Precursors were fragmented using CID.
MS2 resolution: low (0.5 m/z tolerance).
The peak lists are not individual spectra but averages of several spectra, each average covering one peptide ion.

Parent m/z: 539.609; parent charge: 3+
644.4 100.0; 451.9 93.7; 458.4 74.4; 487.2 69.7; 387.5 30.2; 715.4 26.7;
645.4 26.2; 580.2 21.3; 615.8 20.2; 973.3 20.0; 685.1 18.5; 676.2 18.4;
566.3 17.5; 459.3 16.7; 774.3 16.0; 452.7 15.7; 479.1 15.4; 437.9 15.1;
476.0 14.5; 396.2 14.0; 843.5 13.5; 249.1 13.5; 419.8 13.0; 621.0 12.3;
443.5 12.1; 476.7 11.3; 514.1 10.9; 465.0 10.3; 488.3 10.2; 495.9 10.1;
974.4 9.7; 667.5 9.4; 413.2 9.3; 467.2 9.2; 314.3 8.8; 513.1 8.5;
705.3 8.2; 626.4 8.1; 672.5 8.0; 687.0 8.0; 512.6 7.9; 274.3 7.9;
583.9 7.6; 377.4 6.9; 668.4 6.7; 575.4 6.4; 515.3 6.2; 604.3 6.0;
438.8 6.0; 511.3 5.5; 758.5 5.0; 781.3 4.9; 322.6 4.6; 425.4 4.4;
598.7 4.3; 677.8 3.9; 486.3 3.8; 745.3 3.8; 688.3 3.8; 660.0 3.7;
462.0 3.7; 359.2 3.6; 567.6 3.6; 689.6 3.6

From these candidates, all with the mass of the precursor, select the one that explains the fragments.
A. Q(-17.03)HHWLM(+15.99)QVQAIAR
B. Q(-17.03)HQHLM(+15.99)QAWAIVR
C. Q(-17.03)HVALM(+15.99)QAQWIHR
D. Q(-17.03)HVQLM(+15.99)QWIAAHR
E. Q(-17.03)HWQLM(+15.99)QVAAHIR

Best fit: B
Matches (b and y ions) = 4 for A, 21 for B, 3 for C, 5 for D and 7 for E.

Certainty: 99%
Peaks accounted for: y5 (644.4), b7++ (451.9), y4 (458.4), b8++ (487.2), b9+++ or b6++ (387.5), y6 (715.4), y5 isotope (645.4), b9++ (580.2), b10++ (615.8), y11++ (685.1), y4 isotope (459.3), b6 (774.3), y7 (843.5), b2 (249.1), y10++ (621.0), b4 (514.1), y8++ (495.9), b5++ (314.3), y5-H2O (626.4), b11++ (672.5), y2 (274.3), b3-H2O (359.2)